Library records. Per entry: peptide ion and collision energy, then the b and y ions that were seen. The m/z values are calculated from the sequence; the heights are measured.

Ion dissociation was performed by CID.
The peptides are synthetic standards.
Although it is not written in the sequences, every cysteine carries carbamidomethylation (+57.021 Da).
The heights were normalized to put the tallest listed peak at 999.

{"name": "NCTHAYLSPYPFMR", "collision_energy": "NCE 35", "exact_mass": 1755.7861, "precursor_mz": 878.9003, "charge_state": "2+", "peaks": [
  {"mz": 275.08, "intensity": 20, "label": "b2+"},
  {"mz": 306.16, "intensity": 10, "label": "y2+"},
  {"mz": 376.13, "intensity": 20, "label": "b3+"},
  {"mz": 513.19, "intensity": 100, "label": "b4+"},
  {"mz": 550.28, "intensity": 230, "label": "y4+"},
  {"mz": 584.22, "intensity": 280, "label": "b5+"},
  {"mz": 691.34, "intensity": 160, "label": "y11++"},
  {"mz": 713.34, "intensity": 40, "label": "y5+"},
  {"mz": 741.86, "intensity": 160, "label": "y12++"},
  {"mz": 747.29, "intensity": 320, "label": "b6+"},
  {"mz": 810.40, "intensity": 999, "label": "y6+"},
  {"mz": 821.88, "intensity": 120, "label": "y13++"},
  {"mz": 860.37, "intensity": 589, "label": "b7+"},
  {"mz": 897.43, "intensity": 899, "label": "y7+"},
  {"mz": 947.40, "intensity": 240, "label": "b8+"},
  {"mz": 1010.51, "intensity": 519, "label": "y8+"},
  {"mz": 1044.46, "intensity": 10, "label": "b9+"},
  {"mz": 1173.58, "intensity": 789, "label": "y9+"},
  {"mz": 1207.52, "intensity": 150, "label": "b10+"},
  {"mz": 1244.61, "intensity": 519, "label": "y10+"},
  {"mz": 1381.67, "intensity": 180, "label": "y11+"},
  {"mz": 1451.64, "intensity": 20, "label": "b12+"},
  {"mz": 1482.72, "intensity": 80, "label": "y12+"},
  {"mz": 1582.68, "intensity": 60, "label": "b13+"}
]}

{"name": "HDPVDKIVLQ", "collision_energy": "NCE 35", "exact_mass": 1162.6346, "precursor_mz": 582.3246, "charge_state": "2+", "peaks": [
  {"mz": 253.09, "intensity": 619, "label": "b2+"},
  {"mz": 260.16, "intensity": 90, "label": "y2+"},
  {"mz": 359.23, "intensity": 10, "label": "y3+"},
  {"mz": 403.21, "intensity": 20, "label": "b7++"},
  {"mz": 449.21, "intensity": 40, "label": "b4+"},
  {"mz": 452.75, "intensity": 50, "label": "b8++"},
  {"mz": 456.28, "intensity": 10, "label": "y8++"},
  {"mz": 472.31, "intensity": 10, "label": "y4+"},
  {"mz": 509.29, "intensity": 200, "label": "b9++"},
  {"mz": 513.80, "intensity": 30, "label": "y9++"},
  {"mz": 564.24, "intensity": 100, "label": "b5+"},
  {"mz": 600.41, "intensity": 50, "label": "y5+"},
  {"mz": 692.34, "intensity": 20, "label": "b6+"},
  {"mz": 715.43, "intensity": 30, "label": "y6+"},
  {"mz": 805.42, "intensity": 40, "label": "b7+"},
  {"mz": 904.49, "intensity": 170, "label": "b8+"},
  {"mz": 911.56, "intensity": 999, "label": "y8+"},
  {"mz": 1017.57, "intensity": 140, "label": "b9+"},
  {"mz": 1026.58, "intensity": 100, "label": "y9+"}
]}

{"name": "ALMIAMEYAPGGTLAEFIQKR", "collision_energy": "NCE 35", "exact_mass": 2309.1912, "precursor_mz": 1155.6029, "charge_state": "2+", "peaks": [
  {"mz": 431.27, "intensity": 27, "label": "y3+"},
  {"mz": 500.29, "intensity": 27, "label": "b5+"},
  {"mz": 544.36, "intensity": 27, "label": "y4+"},
  {"mz": 631.33, "intensity": 27, "label": "b6+"},
  {"mz": 658.87, "intensity": 13, "label": "y12++"},
  {"mz": 691.42, "intensity": 67, "label": "y5+"},
  {"mz": 760.37, "intensity": 54, "label": "b7+"},
  {"mz": 775.92, "intensity": 13, "label": "y14++"},
  {"mz": 820.47, "intensity": 40, "label": "y6+"},
  {"mz": 891.50, "intensity": 40, "label": "y7+"},
  {"mz": 905.96, "intensity": 27, "label": "y16++"},
  {"mz": 923.44, "intensity": 81, "label": "b8+"},
  {"mz": 941.48, "intensity": 54, "label": "y17++"},
  {"mz": 994.47, "intensity": 108, "label": "b9+"},
  {"mz": 998.02, "intensity": 27, "label": "y18++"},
  {"mz": 1004.59, "intensity": 40, "label": "y8+"},
  {"mz": 1105.64, "intensity": 27, "label": "y9+"},
  {"mz": 1162.66, "intensity": 40, "label": "y10+"},
  {"mz": 1219.68, "intensity": 40, "label": "y11+"},
  {"mz": 1316.73, "intensity": 999, "label": "y12+"},
  {"mz": 1387.77, "intensity": 243, "label": "y13+"},
  {"mz": 1550.83, "intensity": 135, "label": "y14+"},
  {"mz": 1679.88, "intensity": 54, "label": "y15+"},
  {"mz": 1810.92, "intensity": 13, "label": "y16+"},
  {"mz": 1881.95, "intensity": 27, "label": "y17+"}
]}

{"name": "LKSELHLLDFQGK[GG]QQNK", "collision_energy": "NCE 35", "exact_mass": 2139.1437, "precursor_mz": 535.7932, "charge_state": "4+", "peaks": [
  {"mz": 242.19, "intensity": 50, "label": "b2+"},
  {"mz": 261.16, "intensity": 50, "label": "y2+"},
  {"mz": 354.71, "intensity": 90, "label": "b6++"},
  {"mz": 380.21, "intensity": 50, "label": "y5++"},
  {"mz": 389.21, "intensity": 50, "label": "y3+"},
  {"mz": 402.87, "intensity": 20, "label": "y9+++"},
  {"mz": 408.72, "intensity": 110, "label": "y6++"},
  {"mz": 411.25, "intensity": 70, "label": "b7++"},
  {"mz": 440.56, "intensity": 20, "label": "y10+++"},
  {"mz": 442.25, "intensity": 20, "label": "b11+++"},
  {"mz": 458.26, "intensity": 70, "label": "b4+"},
  {"mz": 461.25, "intensity": 20, "label": "b12+++"},
  {"mz": 467.79, "intensity": 50, "label": "b8++"},
  {"mz": 472.75, "intensity": 20, "label": "y7++"},
  {"mz": 478.26, "intensity": 20, "label": "y11+++"},
  {"mz": 517.27, "intensity": 250, "label": "y4+"},
  {"mz": 523.94, "intensity": 60, "label": "y12+++"},
  {"mz": 525.30, "intensity": 190, "label": "b9++"},
  {"mz": 541.97, "intensity": 60, "label": "b13+++"},
  {"mz": 546.28, "intensity": 130, "label": "y8++"},
  {"mz": 561.64, "intensity": 260, "label": "y13+++"},
  {"mz": 571.34, "intensity": 30, "label": "b5+"},
  {"mz": 584.65, "intensity": 60, "label": "b14+++"},
  {"mz": 598.84, "intensity": 120, "label": "b10++"},
  {"mz": 603.80, "intensity": 140, "label": "y9++"},
  {"mz": 604.65, "intensity": 20, "label": "y14+++"},
  {"mz": 627.34, "intensity": 40, "label": "b15+++"},
  {"mz": 633.66, "intensity": 999, "label": "y15+++"},
  {"mz": 660.34, "intensity": 130, "label": "y10++"},
  {"mz": 662.87, "intensity": 90, "label": "b11++"},
  {"mz": 665.35, "intensity": 70, "label": "b16+++"},
  {"mz": 676.36, "intensity": 310, "label": "y16+++"},
  {"mz": 691.38, "intensity": 90, "label": "b12++"},
  {"mz": 708.40, "intensity": 70, "label": "b6+"},
  {"mz": 716.88, "intensity": 80, "label": "y11++"},
  {"mz": 759.41, "intensity": 30, "label": "y5+"},
  {"mz": 785.41, "intensity": 20, "label": "y12++"},
  {"mz": 812.45, "intensity": 20, "label": "b13++"},
  {"mz": 816.43, "intensity": 150, "label": "y6+"},
  {"mz": 821.49, "intensity": 20, "label": "b7+"},
  {"mz": 841.95, "intensity": 20, "label": "y13++"},
  {"mz": 876.48, "intensity": 20, "label": "b14++"},
  {"mz": 934.57, "intensity": 10, "label": "b8+"},
  {"mz": 949.99, "intensity": 10, "label": "y15++"},
  {"mz": 1049.60, "intensity": 10, "label": "b9+"}
]}